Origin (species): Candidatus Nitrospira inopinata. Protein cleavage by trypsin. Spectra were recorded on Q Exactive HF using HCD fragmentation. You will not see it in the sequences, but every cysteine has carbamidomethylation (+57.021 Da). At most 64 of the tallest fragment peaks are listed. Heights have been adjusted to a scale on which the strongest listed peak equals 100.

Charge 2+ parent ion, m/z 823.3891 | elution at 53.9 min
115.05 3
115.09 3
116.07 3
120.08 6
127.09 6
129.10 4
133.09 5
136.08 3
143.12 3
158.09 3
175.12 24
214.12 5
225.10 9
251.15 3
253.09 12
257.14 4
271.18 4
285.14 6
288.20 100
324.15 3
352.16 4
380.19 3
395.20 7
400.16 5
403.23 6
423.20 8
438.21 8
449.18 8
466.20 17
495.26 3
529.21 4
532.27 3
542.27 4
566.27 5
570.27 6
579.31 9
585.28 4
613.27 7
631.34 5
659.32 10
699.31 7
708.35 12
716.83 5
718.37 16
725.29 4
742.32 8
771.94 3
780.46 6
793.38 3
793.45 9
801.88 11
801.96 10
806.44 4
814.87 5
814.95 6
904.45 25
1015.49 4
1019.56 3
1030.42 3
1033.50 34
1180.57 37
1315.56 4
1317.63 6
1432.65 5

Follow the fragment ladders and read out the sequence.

The precursor ion (m/z 823.3891, charge 2+) has a neutral mass of 1644.764 Da.

y series, read from the C-terminus, beginning at water plus a proton (19.018):
y1 175.12: +156.10 = R
y2 288.20: +113.08 = L/I
y3 403.23: +115.03 = D
y4 532.27: +129.04 = E
y5 631.34: +99.07 = V
y6 718.37: +87.03 = S
y7 904.45: +186.08 = W
y8 1033.50: +129.05 = E
y9 1180.57: +147.07 = F
y10 1317.63: +137.06 = H
y11 1432.65: +115.02 = D
MH+ - last y ion: 213.12 = tentatively G + R, or N + V, order unknown

b series | from N-terminus | start H+ (1.007):
b? 115.05: +114.04 = perhaps N, or G + G
b? 214.12: +99.07 = V
b? 466.20: +252.08 = tentatively D + H, order unknown
b? 613.27: +147.07 = F
b? 742.32: +129.05 = E

Combined: [114.04]VDHFEWSVEDLR. These steps give only the mass of each gap. Leu and Ile weigh the same, so both are written L.

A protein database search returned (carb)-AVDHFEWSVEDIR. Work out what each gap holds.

114.04 Da is (carb)-A, whose residues add up to 114.043.
The peptide's calculated mass is 1644.753 Da.

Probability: 90%
Peak identities: 115.05 [b1]; 120.08 [Imm-F]; 158.09 [y1-NH3]; 175.12 [y1]; 214.12 [b2]; 225.10 [int. DH-CO]; 253.09 [int. DH]; 257.14 [int. HF-CO]; 271.18 [y2-NH3]; 285.14 [int. HF]; 288.20 [y2]; 352.16 [int. VDH]; 400.16 [int. DHF]; 403.23 [y3]; 438.21 [a4]; 466.20 [b4]; 529.21 [int. DHFE]; 532.27 [y4]; 585.28 [a5]; 613.27 [b5]; 631.34 [y5]; 659.32 [y10++]; 716.83 [y11++]; 718.37 [y6]; 742.32 [b6]; 814.87 [parent-NH3++]; 904.45 [y7]; 1015.49 [y8-H2O]; 1033.50 [y8]; 1180.57 [y9]; 1317.63 [y10]; 1432.65 [y11]